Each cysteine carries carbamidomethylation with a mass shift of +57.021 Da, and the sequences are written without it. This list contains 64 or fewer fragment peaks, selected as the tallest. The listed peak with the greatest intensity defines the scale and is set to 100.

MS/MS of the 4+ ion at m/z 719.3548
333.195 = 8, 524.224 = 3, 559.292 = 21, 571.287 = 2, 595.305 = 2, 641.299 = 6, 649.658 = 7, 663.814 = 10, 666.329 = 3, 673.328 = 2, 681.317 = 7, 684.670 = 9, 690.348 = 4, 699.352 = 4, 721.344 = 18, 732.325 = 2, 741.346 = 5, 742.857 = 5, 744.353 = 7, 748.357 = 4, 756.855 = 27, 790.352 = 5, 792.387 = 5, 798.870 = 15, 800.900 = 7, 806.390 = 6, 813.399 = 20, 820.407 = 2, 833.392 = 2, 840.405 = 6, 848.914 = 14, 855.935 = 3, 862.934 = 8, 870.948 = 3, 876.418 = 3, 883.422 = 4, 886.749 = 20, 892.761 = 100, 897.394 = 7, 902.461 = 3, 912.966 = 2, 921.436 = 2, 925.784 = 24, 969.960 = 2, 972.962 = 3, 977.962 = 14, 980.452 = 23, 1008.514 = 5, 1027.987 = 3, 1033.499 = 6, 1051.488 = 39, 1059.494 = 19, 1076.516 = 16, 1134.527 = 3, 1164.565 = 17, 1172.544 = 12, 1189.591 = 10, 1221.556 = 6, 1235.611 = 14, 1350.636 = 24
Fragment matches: y2 +WK (333.195), y4 +PE (559.292), y8 (980.452), y9 +A (1051.488), y10 +I (1164.565), y11 +A (1235.611), y12 +D (1350.636), y13^2+ +H (744.353), y14^2+ +L (800.900), y17^2+ +TKD (972.962), y18^2+ +A (1008.514), y25^3+ (892.761), y26^3+ +V (925.784), b16^2+ (820.407), b17^2+ +A (855.935), y14-NH3^2+ (792.387), b12-H2O^2+ (571.287)
Hits:
  VVGGANHSHATKDLHDAIASGNYPEWK 99%
Molecular formula: C126H188N38O40; Precursor error: +1.9 ppm; Explained intensity: 48%; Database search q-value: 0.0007; Precursor neutral mass: 2873.390 Da; Order not shown by the fragments: G3-H9, T11-D13, S20-Y23, P24-E25, W26-K27

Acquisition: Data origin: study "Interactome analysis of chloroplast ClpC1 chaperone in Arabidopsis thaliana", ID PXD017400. The biological source of the sample is Arabidopsis thaliana. Strep-Tactin XT affinity purification, SDS-PAGE, 6 gel slices per lane, in-gel trypsin digestion, nanoLC C18 100 min gradient, Q Exactive data-dependent MS/MS. Sample conditions: material: rosette leaf, StrepTactin affinity eluate. Protein digestion was performed with trypsin. MS/MS acquired on Q Exactive.